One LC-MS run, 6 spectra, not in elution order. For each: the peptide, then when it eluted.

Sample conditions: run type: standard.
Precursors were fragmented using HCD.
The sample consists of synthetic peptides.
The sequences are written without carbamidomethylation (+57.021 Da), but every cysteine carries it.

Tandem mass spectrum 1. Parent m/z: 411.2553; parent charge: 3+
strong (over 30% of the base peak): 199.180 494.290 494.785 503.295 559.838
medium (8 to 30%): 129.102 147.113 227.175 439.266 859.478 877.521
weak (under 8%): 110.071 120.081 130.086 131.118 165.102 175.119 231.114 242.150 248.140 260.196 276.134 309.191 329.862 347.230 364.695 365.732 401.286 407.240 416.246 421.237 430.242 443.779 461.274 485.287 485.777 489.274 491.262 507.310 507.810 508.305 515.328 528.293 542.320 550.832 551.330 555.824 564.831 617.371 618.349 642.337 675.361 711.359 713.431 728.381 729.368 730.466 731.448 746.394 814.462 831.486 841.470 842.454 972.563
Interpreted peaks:
- immonium F, 120.081
- y1-H2O, 129.102
- y1-NH3, 130.086
- y1, 147.113
- a2, 199.180
- b2, 227.175
- internal IQ, 242.150
- internal QF-CO, 248.140
- y2, 260.196
- internal QF, 276.134
- y5(2+), 309.191
- y3, 347.230
- y6(2+), 365.732
- y7(2+), 439.266
- y4, 461.274
- y8-H2O(2+), 494.290
- y8-NH3(2+), 494.785
- y8(2+), 503.295
- y9-H2O(2+), 550.832
- y9-NH3(2+), 551.330
- y9(2+), 559.838
- y5, 617.371
- y6-NH3, 713.431
- y7, 877.521
- b8, 972.563
Peptide: LIQFLRNSLK [very strong]
Eluted at 37.6 min

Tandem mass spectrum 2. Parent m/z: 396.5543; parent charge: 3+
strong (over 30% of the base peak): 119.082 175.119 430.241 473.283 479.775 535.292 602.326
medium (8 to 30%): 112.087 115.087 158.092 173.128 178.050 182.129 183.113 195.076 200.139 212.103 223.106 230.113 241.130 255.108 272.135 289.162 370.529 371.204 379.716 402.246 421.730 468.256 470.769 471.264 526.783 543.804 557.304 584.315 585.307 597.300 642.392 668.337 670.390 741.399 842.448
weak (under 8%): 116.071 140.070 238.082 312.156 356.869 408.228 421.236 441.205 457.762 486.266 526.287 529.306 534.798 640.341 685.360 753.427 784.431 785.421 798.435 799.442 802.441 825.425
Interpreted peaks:
- immonium R-NH3, 112.087
- y1-NH3, 158.092
- y1, 175.119
- b2-H2O, 212.103
- b2, 230.113
- y2-NH3, 272.135
- y2, 289.162
- b3-NH3, 312.156
- y6-NH3(2+), 371.204
- y6(2+), 379.716
- y3, 402.246
- y7-H2O(2+), 421.236
- y7-NH3(2+), 421.730
- y7(2+), 430.241
- y8-H2O(2+), 470.769
- y8-NH3(2+), 471.264
- y4, 473.283
- y8(2+), 479.775
- internal VTRE, 486.266
- y9-H2O(2+), 534.798
- y9-NH3(2+), 535.292
- y9(2+), 543.804
- y5-H2O, 584.315
- y5, 602.326
- y6-NH3, 741.399
- y7-NH3, 842.448
Peptide: TQVTREAINR [very strong]
Eluted at 15.0 min

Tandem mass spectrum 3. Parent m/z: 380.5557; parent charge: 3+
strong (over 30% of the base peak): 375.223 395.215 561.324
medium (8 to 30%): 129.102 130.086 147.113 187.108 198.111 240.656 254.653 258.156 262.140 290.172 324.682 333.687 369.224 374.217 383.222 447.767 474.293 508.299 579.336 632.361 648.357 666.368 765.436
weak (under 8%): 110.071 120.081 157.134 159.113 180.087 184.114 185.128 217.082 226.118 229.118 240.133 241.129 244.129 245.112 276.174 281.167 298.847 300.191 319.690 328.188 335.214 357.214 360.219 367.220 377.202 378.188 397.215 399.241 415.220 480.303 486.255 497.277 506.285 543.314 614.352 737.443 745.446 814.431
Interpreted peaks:
- immonium H, 110.071
- y1-H2O, 129.102
- y1-NH3, 130.086
- y1, 147.113
- internal LA-CO, 157.134
- internal SV-CO, 159.113
- internal LA, 185.128
- internal SV, 187.108
- b3(2+), 198.111
- internal LD, 229.118
- b2-NH3, 241.129
- y2-H2O, 244.129
- y2-NH3, 245.112
- b4(2+), 254.653
- b2, 258.156
- y2, 262.140
- y5(2+), 281.167
- b5(2+), 290.172
- internal SVL, 300.191
- b6-H2O(2+), 324.682
- internal VLD, 328.188
- b6(2+), 333.687
- y3-H2O, 357.214
- a3, 367.220
- b7-H2O(2+), 374.217
- y3, 375.223
- b3-H2O, 377.202
- b3-NH3, 378.188
- b7(2+), 383.222
- b3, 395.215
- internal SVLD, 415.220
- y4, 474.293
- a4, 480.303
- b9(2+), 497.277
- b4, 508.299
- y5-H2O, 543.314
- y5, 561.324
- b5, 579.336
- y6-H2O, 614.352
- y6, 632.361
- b6-H2O, 648.357
- b6, 666.368
- a7, 737.443
- y7, 745.446
- b7, 765.436
Peptide: TRHLASVLDK [very strong]
Eluted at 19.2 min

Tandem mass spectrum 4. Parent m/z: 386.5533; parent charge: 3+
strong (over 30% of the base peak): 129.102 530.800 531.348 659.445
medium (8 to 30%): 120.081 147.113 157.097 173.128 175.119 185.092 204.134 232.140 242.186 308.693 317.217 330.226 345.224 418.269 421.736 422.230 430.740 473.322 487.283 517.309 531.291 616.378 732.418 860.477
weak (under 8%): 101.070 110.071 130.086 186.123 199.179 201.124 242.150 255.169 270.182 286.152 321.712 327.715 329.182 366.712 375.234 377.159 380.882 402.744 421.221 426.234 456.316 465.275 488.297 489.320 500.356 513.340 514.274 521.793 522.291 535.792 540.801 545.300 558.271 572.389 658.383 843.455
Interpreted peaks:
- immonium Q, 101.070
- a2, 157.097
- y1, 175.119
- b2, 185.092
- y2, 232.140
- a3, 270.182
- internal SLQ, 329.182
- y3, 345.224
- y6(2+), 366.712
- p-NH3(3+), 380.882
- y7-NH3(2+), 422.230
- b4, 426.234
- y7(2+), 430.740
- y4, 473.322
- y8(2+), 487.283
- y9-H2O(2+), 521.793
- y9-NH3(2+), 522.291
- y9(2+), 530.800
- y5, 572.389
- y6, 732.418
- y7-NH3, 843.455
- y7, 860.477
Peptide: PSLQCVKLGR [very strong]
Eluted at 26.8 min

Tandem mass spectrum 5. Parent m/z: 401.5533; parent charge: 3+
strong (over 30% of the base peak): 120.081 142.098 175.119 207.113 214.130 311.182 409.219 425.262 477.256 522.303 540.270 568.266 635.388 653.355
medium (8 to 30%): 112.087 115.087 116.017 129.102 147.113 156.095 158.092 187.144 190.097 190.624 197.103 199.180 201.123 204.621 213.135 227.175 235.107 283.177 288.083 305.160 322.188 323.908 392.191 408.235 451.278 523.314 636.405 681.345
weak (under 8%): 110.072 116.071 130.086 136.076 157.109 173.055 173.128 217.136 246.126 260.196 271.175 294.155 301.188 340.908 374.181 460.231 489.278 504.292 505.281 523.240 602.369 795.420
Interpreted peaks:
- immonium R-NH3, 112.087
- immonium F, 120.081
- b3(2+), 156.095
- y1-H2O, 157.109
- y1-NH3, 158.092
- internal LS-CO, 173.128
- y1, 175.119
- b2-NH3, 197.103
- internal IL-CO, 199.180
- internal LS, 201.123
- b4(2+), 204.621
- internal SF-CO, 207.113
- b2, 214.130
- internal IL, 227.175
- internal SF, 235.107
- b3-NH3, 294.155
- y2-NH3, 305.160
- b3, 311.182
- y2, 322.188
- y3-NH3, 392.191
- b4, 408.235
- y3, 409.219
- y4-H2O, 504.292
- y4-NH3, 505.281
- y4, 522.303
- a5, 540.270
- b5, 568.266
- y5, 635.388
- a6, 653.355
- b6, 681.345
- y6, 795.420
Peptide: RGPPCILSFR [very strong]
Eluted at 36.0 min

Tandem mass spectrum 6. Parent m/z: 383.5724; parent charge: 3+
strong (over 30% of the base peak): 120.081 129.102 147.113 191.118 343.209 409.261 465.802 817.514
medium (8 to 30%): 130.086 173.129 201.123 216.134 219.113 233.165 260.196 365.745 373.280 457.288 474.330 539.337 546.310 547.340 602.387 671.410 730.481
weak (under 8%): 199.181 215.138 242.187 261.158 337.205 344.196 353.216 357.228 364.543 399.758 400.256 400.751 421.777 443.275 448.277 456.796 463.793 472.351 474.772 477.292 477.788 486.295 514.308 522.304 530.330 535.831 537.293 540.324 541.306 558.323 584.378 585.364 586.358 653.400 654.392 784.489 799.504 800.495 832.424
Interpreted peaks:
- immonium F, 120.081
- y1-H2O, 129.102
- y1-NH3, 130.086
- y1, 147.113
- internal IS-CO, 173.129
- a2, 191.118
- internal IS, 201.123
- internal TL, 215.138
- internal SK, 216.134
- b2, 219.113
- internal FI-CO, 233.165
- y2-H2O, 242.187
- y2, 260.196
- internal FI, 261.158
- y6-NH3(2+), 357.228
- y6(2+), 365.745
- y3, 373.280
- y7-H2O(2+), 400.256
- y7-NH3(2+), 400.751
- y7(2+), 409.261
- y8-H2O(2+), 456.796
- y8-NH3(2+), 457.288
- y8(2+), 465.802
- y4, 474.330
- y9-H2O(2+), 530.330
- y9(2+), 539.337
- y5-H2O, 584.378
- y5-NH3, 585.364
- y5, 602.387
- y6, 730.481
- y7-H2O, 799.504
- y7-NH3, 800.495
- y7, 817.514
Peptide: AFISKQTLLK [very strong]
Eluted at 30.6 min